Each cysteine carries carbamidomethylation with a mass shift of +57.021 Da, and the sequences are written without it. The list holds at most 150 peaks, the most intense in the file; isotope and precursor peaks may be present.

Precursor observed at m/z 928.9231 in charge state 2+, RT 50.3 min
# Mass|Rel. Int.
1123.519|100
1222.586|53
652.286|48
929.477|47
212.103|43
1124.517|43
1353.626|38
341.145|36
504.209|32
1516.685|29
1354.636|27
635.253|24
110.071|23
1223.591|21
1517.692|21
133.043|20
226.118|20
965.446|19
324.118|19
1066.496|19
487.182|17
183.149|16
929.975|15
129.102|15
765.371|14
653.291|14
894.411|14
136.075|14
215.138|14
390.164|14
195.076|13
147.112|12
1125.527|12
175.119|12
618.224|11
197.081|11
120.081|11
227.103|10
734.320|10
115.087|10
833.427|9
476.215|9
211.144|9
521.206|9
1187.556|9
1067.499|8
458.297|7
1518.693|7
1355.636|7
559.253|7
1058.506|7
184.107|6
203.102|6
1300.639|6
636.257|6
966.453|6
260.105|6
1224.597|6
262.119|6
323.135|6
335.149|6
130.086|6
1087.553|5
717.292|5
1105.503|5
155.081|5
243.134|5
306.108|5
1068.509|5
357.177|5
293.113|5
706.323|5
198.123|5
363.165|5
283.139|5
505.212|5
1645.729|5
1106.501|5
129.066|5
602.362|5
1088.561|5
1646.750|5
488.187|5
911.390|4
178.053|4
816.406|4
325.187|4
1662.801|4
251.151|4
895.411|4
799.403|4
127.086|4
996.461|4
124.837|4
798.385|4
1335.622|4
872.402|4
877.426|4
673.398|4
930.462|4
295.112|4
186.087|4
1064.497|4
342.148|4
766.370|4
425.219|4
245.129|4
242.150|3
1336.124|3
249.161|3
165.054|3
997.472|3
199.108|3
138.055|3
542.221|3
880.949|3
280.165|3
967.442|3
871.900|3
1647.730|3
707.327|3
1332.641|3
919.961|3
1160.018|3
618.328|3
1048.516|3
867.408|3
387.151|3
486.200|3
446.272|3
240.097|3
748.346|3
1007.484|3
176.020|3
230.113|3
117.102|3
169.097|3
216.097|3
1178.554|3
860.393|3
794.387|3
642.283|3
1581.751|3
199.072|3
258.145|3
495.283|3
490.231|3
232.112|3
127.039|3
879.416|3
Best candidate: NPEYMVGTAELPGYCR - 99%
Chemical formula: C80H121N21O26S2; Monoisotopic mass: 1855.8233 Da; Precursor neutral mass: 1855.832 Da; Order not fixed by the main ion series: P12-Y14
Ion assignments: 127.086: internal PG-CO, 133.043: immonium C(cam), 136.075: immonium Y, 155.081: internal PG, 175.119: y1, 183.149: internal LP-CO, 184.107: a2, 195.076: b2-NH3, 199.108: internal PE-CO, 211.144: internal LP, 212.103: b2, 215.138: internal EL-CO, 227.103: internal PE, 230.113: internal GTA, 243.134: internal EL, 258.145: internal VGT, 293.113: internal EY, 295.112: internal YM, 323.135: b3-H2O, 324.118: b3-NH3, 335.149: y2, 341.145: b3, 342.148: b3 M+1, 390.164: internal PEY, 476.215: a4, 486.200: b4-H2O, 487.182: b4-NH3, 488.187: b4-NH3 M+1, 504.209: b4, 505.212: b4 M+1, 521.206: internal PEYM, 618.224: b5-NH3, 635.253: b5, 636.257: b5 M+1, 652.286: y5, 653.291: y5 M+1, 706.323: a6, 707.327: a6 M+1, 717.292: b6-NH3, 734.320: b6, 748.346: y6-NH3, 765.371: y6, 766.370: y6 M+1, 871.900: y15²⁺, 872.402: y15²⁺ M+1, 894.411: y7, 895.411: y7 M+1, 965.446: y8, 966.453: y8 M+1, 1066.496: y9, 1067.499: y9 M+1, 1068.509: y9 M+2, 1105.503: y10-H2O, 1106.501: y10-H2O M+1, 1123.519: y10, 1124.517: y10 M+1, 1125.527: y10 M+2, 1222.586: y11, 1223.591: y11 M+1, 1224.597: y11 M+2, 1335.622: y12-H2O, 1353.626: y12, 1354.636: y12 M+1, 1355.636: y12 M+2, 1516.685: y13, 1517.692: y13 M+1, 1518.693: y13 M+2, 1645.729: y14

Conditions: Conditions of this sample: organism: Brassica napus; material: rapeseed protein isolate; extract: alkaline extraction, acid precipitation, soluble at pH 7.2, ultrafiltration 3 kDa. The digestion used trypsin. Precursors were fragmented using HCD; instrument: Orbitrap Exploris 480.